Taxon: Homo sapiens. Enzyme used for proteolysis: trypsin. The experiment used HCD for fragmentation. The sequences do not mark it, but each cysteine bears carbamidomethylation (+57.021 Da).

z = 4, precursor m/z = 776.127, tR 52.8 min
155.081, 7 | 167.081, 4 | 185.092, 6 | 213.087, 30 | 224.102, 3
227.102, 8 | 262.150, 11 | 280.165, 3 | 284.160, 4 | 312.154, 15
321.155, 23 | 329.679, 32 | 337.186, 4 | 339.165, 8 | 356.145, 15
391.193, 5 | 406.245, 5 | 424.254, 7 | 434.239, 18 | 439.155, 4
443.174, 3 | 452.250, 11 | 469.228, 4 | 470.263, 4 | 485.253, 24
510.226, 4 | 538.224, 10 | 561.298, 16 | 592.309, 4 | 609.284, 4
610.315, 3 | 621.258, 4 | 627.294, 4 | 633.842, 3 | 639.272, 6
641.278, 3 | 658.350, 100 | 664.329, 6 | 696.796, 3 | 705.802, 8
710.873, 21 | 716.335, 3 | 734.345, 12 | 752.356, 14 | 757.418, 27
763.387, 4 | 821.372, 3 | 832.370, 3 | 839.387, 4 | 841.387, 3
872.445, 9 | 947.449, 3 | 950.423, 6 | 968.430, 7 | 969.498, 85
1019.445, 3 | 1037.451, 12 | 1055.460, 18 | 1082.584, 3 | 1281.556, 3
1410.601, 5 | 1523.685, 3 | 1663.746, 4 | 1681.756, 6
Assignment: EN[+0.9840]GHVTISESPEELGTPGPSLPDVPGIESR [0.99]
Theoretical neutral mass: 3100.4837 Da | From protein: Reticulon-1 (RTN1, Q16799) | Organism: Homo sapiens | Measured neutral mass: 3100.479 Da | Residues whose order the peaks leave open: E1-H4, P11-E12, G15-T16, P17-G18, P19-S20, G26-I27, S29-R30
Labelled peaks: 658.350 (y6), 969.498 (y9), 329.679 (y6++), 213.087 (internal PD), 757.418 (y7), 485.253 (y9++), 710.873 (y14++), 1055.460 (b10), 561.298 (y5), 312.154 (internal PDV), 356.145 (internal PEE), 752.356 (b7), 734.345 (b7-H2O), 1037.451 (b10-H2O), 262.150 (y2), 452.250 (internal PGPSL), 538.224 (b5), 872.445 (y8), 705.802 (b13++), 339.165 (internal PGPS), 227.102 (internal PE), 155.081 (internal PG), 968.430 (b9), 185.092 (internal SP), 950.423 (b9-H2O), 639.272 (b6), 1681.756 (b16), 391.193 (y3), 1410.601 (b13), 1663.746 (b16-H2O), 469.228 (internal PEEL), 839.387 (b8), 621.258 (b6-H2O), 627.294 (internal PEELGT), 167.081 (internal SP-H2O), 510.226 (a5), 439.155 (b4), 1523.685 (b14), 443.174 (internal ESPE), 821.372 (b8-H2O), 641.278 (b12++), 633.842 (y12++), 696.796 (b13-H2O++), 832.370 (b16-H2O++), 841.387 (b16++), 1281.556 (b12), 1082.584 (y10)